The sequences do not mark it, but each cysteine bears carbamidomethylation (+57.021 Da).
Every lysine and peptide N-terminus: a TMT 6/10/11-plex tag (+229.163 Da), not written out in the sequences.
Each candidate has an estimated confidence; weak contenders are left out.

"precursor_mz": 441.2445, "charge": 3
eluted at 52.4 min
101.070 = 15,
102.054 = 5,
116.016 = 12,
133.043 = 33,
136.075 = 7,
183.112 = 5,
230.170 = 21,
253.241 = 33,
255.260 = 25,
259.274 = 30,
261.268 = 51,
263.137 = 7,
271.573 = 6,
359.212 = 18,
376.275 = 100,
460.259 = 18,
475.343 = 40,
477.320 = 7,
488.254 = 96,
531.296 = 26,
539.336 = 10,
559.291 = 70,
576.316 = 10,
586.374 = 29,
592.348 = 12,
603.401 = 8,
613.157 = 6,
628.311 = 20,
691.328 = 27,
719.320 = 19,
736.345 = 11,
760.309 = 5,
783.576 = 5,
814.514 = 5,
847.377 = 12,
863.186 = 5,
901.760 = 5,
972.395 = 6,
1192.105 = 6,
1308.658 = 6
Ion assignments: 376.275 -> y1, 475.343 -> y2, 603.401 -> y3, 359.212 -> b1, 488.254 -> b2, 559.291 -> b3, 719.320 -> b4, 847.377 -> b5, 586.374 -> y3-NH3, 460.259 -> a2, 531.296 -> a3, 691.328 -> a4, 101.070 -> imm Q, 102.054 -> imm E, 133.043 -> imm C(cam), 230.170 -> intact tag
Ranked matches:
1. EEACQVK - 0.98
Mods: only the fixed ones | Chemical formula: C50[13C]8H98N12[15N]2O18S | Theoretical neutral mass: 1320.7113 Da | Precursor error: +0.3 ppm | Explained intensity: 65% | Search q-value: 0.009 | Organism: Mytilus galloprovincialis

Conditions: The sample comes from Mytilus galloprovincialis. Sample conditions: run type: fraction series; material: gills; mixed conditions: control, solvent control (acetone) and TDCPP 10 µg/L at 7 and 28 days; extract: high pH reversed-phase peptide fraction; fraction: fraction 1. The proteins underwent trypsin digestion. These spectra were measured on LTQ Orbitrap Elite.